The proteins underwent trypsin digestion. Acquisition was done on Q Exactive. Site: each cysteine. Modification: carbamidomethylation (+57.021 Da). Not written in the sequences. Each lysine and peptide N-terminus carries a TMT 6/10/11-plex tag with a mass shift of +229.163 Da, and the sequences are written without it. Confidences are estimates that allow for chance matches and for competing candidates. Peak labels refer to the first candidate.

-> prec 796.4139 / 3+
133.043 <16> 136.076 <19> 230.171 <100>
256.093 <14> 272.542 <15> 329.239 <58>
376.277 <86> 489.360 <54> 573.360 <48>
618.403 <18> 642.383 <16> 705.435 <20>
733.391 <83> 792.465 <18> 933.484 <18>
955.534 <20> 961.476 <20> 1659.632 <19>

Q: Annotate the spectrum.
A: 230.171 is tag ion | 376.277 is y1 | 733.391 is b4 | 329.239 is b1 | 489.360 is y2 | 573.360 is b3 | 955.534 is y6 | 961.476 is b6 | 705.435 is y4 | 136.076 is immonium Y | 618.403 is y3 | 792.465 is y5 | 933.484 is a6 | 133.043 is immonium C(cam)

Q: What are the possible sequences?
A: VPFCPMVGSEVYSSEIK (almost certain)